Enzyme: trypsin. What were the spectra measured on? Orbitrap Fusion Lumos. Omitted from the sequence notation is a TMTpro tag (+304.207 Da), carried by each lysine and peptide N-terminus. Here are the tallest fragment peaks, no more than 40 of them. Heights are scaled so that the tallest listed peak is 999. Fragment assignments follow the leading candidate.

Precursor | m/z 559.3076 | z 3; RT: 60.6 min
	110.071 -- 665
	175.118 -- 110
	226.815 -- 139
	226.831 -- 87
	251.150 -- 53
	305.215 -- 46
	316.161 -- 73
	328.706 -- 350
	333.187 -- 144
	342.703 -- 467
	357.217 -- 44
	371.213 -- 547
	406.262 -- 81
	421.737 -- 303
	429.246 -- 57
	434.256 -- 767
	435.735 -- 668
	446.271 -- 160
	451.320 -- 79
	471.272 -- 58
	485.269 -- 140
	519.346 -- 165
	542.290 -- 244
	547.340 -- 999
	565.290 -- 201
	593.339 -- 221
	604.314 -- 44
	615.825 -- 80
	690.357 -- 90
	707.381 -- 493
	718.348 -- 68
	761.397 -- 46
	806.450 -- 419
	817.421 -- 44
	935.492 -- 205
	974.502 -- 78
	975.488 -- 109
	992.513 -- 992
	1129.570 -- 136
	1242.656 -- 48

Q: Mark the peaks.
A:
175.118: y1
333.187: y3
446.271: y4
593.339: y5
707.381: y6
806.450: y7
935.492: y8
992.513: y9
1129.570: y10
565.290: y10^2
1242.656: y11
434.256: b1
547.340: b2
342.703: b3^2
371.213: b4^2
435.735: b5^2
485.269: b6^2
542.290: b7^2
615.825: b8^2
316.161: y3-17
429.246: y4-17
690.357: y6-17
974.502: y9-18
975.488: y9-17
406.262: a1
519.346: a2
251.150: int(LH)
110.071: Imm-H
305.215: cleaved tag

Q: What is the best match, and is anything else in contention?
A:
#1 ELHGEVNFLGTR [secure, 99%]

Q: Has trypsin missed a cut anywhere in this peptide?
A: None.

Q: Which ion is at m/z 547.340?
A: That's b2 at m/z 547.340, in other words the first 2 residues (EL), charge 1+.

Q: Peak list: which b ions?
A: b1, b2, b3, b4, b5, b6, b7 and b8.

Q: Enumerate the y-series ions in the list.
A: y1, y3, y4, y5, y6, y7, y8, y9, y10 and y11.